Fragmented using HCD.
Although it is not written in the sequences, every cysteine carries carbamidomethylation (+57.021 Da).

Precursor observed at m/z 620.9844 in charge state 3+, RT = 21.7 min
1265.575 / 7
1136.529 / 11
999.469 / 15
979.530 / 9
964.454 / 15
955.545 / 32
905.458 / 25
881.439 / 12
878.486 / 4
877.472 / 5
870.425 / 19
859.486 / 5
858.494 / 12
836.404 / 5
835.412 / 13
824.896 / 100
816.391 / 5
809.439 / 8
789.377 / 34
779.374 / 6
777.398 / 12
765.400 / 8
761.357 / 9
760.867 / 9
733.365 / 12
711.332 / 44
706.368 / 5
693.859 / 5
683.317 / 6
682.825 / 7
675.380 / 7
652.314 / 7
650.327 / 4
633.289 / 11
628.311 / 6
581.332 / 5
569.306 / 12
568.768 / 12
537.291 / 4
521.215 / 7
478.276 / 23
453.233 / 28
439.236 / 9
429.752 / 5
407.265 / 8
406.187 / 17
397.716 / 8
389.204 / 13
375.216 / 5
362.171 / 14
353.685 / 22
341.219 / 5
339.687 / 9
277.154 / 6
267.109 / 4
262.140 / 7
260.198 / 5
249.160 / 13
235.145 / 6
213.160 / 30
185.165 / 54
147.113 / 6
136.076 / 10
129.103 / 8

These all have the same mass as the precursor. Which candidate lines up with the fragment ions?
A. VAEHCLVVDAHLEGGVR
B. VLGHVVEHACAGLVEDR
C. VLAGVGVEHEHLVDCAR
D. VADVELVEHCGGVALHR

C - VLAGVGVEHEHLVDCAR.

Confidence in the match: 0.99
Interpreted peaks:
m/z 406.187: y3
m/z 521.215: y4
m/z 733.365: y6
m/z 870.425: y7
m/z 999.469: y8
m/z 1136.529: y9
m/z 568.768: y9²⁺
m/z 1265.575: y10
m/z 633.289: y10²⁺
m/z 682.825: y11²⁺
m/z 711.332: y12²⁺
m/z 760.867: y13²⁺
m/z 789.377: y14²⁺
m/z 824.896: y15²⁺
m/z 881.439: y16²⁺
m/z 213.160: b2
m/z 341.219: b4
m/z 816.391: y15-NH3²⁺
m/z 185.165: a2
m/z 267.109: internal EH